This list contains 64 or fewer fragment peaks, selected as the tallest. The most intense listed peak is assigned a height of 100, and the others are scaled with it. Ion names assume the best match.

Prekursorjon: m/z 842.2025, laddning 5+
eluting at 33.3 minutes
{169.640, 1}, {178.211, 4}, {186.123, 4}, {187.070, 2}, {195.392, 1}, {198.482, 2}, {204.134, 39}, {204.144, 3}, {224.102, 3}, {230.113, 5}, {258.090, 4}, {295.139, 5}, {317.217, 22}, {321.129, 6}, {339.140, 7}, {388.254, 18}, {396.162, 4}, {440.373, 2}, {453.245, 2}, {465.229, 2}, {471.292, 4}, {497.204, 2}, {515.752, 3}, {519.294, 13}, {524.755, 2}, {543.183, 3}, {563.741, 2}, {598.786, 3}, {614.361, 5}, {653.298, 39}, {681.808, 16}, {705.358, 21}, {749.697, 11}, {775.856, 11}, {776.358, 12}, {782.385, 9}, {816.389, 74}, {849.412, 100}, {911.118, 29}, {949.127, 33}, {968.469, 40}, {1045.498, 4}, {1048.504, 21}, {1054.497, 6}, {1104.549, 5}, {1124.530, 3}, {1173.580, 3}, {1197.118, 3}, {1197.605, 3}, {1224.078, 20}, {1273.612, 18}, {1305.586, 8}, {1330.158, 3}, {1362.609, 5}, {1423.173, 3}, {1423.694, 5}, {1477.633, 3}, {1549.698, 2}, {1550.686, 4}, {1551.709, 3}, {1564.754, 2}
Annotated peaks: 204.134 -> y2+ | 317.217 -> y3+ | 388.254 -> y4+ | 519.294 -> y5+ | 705.358 -> y7+ | 1048.504 -> y10+ | 524.755 -> y10++ | 1305.586 -> y12+ | 653.298 -> y12++ | 1362.609 -> y13+ | 681.808 -> y13++ | 1477.633 -> y14+ | 339.140 -> b3+ | 396.162 -> b4+ | 497.204 -> b5+ | 563.741 -> b10++ | 775.856 -> b14++ | 1224.078 -> b23++ | 816.389 -> b23+++ | 1273.612 -> b24++ | 849.412 -> b24+++ | 1330.158 -> b25++ | 1423.173 -> b27++ | 949.127 -> b27+++ | 186.123 -> y2-H2O+ | 465.229 -> y9-H2O++ | 515.752 -> y10-H2O++ | 321.129 -> b3-H2O+ | 187.070 -> internal DA | 230.113 -> internal TQ | 258.090 -> internal PC(+57.02) | 776.358 -> b14++ 13C
Potential peptides:
1. SNHGTC(+57.02)ANQRPIVDAGQRVEAGQVIADGPC(+57.02)TQNGEMALGK, 90%
Elemental formula: C170H280N58O61S3
Error: +0.2 ppm
Backbone bonds with an ion: 17 of 39
Protein: DNA-directed RNA polymerase subunit beta (rpoB, P60281)
Location: 669-708
Protein's organism: Mycolicibacterium smegmatis
Precursor neutral mass: 4205.976 Da

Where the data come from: The material is from Mycolicibacterium smegmatis. Conditions of this sample: material: cells; genotype: CarD-FLAG; treatment: anhydrotetracycline induction; dose: 1 ng/mL anhydrotetracycline; time: exponential phase (6 h); medium: Middlebrook 7H9 with 0.2% glycerol and 0.05% Tween 80; extract: anti-FLAG immunoprecipitation eluate. The enzyme used for digestion was trypsin. Instrument and fragmentation method: Orbitrap Fusion Lumos, HCD.